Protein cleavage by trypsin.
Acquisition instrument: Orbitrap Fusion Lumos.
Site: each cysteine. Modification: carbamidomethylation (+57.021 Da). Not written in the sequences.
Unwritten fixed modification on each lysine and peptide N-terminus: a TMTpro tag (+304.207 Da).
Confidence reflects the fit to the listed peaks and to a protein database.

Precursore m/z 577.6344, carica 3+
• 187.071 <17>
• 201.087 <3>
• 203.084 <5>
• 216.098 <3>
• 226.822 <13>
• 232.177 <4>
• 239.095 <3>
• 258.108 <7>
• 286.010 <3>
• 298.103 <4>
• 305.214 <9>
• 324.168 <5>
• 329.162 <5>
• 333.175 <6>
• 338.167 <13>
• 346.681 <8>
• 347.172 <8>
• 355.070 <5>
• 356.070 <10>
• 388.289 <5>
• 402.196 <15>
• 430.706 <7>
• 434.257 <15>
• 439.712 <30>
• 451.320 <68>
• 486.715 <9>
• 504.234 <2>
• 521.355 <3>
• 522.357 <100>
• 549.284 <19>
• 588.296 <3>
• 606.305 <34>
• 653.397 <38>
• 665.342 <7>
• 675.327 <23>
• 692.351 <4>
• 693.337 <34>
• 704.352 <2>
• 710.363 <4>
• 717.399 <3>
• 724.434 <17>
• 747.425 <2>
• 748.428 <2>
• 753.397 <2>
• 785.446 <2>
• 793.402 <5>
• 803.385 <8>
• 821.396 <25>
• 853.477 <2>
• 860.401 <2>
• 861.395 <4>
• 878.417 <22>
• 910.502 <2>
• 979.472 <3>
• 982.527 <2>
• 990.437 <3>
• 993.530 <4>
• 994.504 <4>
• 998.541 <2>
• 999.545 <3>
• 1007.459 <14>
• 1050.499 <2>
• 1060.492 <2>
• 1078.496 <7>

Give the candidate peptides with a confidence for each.
* EDGSQGEAMAK: firm, 99%

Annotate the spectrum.
  451.320 y1
  522.357 y2
  653.397 y3
  724.434 y4
  853.477 y5
  910.502 y6
  434.257 b1
  549.284 b2
  606.305 b3
  693.337 b4
  821.396 b5
  878.417 b6
  1007.459 b7
  1078.496 b8
  588.296 b3-18
  675.327 b4-18
  803.385 b5-18
  860.401 b6-18
  861.395 b6-17
  990.437 b7-17
  1060.492 b8-18
  665.342 a4
  793.402 a5
  1050.499 a8
  187.071 int GE
  201.087 int EA
  203.084 int AM
  216.098 int SQ
  258.108 int GEA
  305.214 whole tag

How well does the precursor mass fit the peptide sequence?
Calculation gives m/z 577.6340, hence an error of +0.7 ppm.

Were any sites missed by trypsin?
Zero missed sites.

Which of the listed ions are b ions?
b1, b2, b3, b4, b5, b6, b7 and b8.